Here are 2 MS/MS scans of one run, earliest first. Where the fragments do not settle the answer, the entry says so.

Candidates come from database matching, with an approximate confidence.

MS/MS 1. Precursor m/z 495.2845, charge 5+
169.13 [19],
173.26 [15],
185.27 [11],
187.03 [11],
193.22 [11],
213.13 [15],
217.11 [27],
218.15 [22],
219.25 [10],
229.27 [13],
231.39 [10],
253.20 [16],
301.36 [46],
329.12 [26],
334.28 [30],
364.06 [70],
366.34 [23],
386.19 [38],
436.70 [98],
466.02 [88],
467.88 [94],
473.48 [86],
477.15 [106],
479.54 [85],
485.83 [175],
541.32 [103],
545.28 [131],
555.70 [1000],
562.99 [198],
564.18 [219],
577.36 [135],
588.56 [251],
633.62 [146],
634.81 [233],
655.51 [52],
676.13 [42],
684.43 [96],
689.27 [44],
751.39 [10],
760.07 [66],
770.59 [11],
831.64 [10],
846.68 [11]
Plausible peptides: unidentified
Measured neutral mass: 2471.386 Da

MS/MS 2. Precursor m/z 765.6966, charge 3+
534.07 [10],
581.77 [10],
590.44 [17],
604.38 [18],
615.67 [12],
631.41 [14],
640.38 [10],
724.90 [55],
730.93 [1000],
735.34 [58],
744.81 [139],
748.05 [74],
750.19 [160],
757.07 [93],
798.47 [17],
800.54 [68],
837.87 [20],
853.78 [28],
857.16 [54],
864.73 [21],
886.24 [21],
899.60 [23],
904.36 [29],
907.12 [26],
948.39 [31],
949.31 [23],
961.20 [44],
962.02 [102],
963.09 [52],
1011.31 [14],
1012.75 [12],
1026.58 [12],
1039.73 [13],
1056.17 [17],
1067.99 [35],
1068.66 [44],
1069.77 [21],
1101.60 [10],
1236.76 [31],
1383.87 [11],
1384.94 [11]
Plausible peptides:
- C[Carbamidomethyl]QGLMSEEC[Carbamidomethyl]GRTAALAAGRTR [0.65]
- something else [0.35]
Measured neutral mass: 2294.068 Da
Assigned peaks:
534.07 [10] "n/a",
581.77 [10] "n/a",
590.44 [17] "n/a",
604.38 [18] "n/a",
615.67 [12] "n/a",
631.41 [14] "n/a",
640.38 [10] "n/a",
724.90 [55] "n/a",
730.93 [1000] "n/a",
735.34 [58] "n/a",
744.81 [139] "n/a",
748.05 [74] "n/a",
750.19 [160] "n/a",
757.07 [93] "n/a",
798.47 [17] "n/a",
800.54 [68] "n/a",
837.87 [20] "n/a",
853.78 [28] "y(16)^2",
857.16 [54] "n/a",
864.73 [21] "n/a",
886.24 [21] "n/a",
899.60 [23] "n/a",
904.36 [29] "n/a",
907.12 [26] "n/a",
948.39 [31] "n/a",
949.31 [23] "n/a",
961.20 [44] "n/a",
962.02 [102] "n/a",
963.09 [52] "n/a",
1011.31 [14] "n/a",
1012.75 [12] "n/a",
1026.58 [12] "n/a",
1039.73 [13] "n/a",
1056.17 [17] "n/a",
1067.99 [35] "y(20)^2",
1068.66 [44] "n/a",
1069.77 [21] "n/a",
1101.60 [10] "n/a",
1236.76 [31] "n/a",
1383.87 [11] "n/a",
1384.94 [11] "n/a"

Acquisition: The runs appear to be MaxQuant result tables from an Orbitrap Elite acquisition labelled 'Sol', possibly a soluble fraction, numbered 2 to 6. The digestion used trypsin. Low-resolution MS/MS; allow 0.5 m/z on fragment masses.